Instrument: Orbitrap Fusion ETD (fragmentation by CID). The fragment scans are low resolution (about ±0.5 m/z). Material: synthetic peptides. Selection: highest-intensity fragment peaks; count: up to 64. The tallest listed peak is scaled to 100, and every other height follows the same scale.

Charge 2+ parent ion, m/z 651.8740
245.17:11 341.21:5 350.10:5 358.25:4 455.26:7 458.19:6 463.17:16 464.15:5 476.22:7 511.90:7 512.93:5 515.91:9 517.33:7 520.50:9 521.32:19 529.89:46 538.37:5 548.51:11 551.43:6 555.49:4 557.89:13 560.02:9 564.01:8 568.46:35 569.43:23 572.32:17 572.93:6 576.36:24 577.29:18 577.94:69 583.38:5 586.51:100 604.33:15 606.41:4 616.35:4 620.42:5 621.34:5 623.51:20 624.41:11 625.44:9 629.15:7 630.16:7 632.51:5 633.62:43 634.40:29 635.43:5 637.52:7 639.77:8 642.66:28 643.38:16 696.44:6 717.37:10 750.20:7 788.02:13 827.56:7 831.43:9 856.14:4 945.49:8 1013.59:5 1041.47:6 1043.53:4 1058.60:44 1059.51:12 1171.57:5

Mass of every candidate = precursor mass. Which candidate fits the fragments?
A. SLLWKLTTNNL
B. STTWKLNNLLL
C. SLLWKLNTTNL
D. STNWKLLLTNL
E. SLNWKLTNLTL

B fits best.

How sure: 0.99
Explained peaks: y2 at 245.17, y3 at 358.25, y5 at 586.51, y7 at 827.56, y8 at 1013.59, y9²⁺ at 557.89, b4 at 476.22, b5 at 604.33, b6 at 717.37, b7 at 831.43, b8 at 945.49, b9 at 1058.60, b9²⁺ at 529.89, b10 at 1171.57, y4-NH3 at 455.26, b4-H2O at 458.19, b9-NH3 at 1041.47, a5 at 576.36, b9 M+1 at 1059.51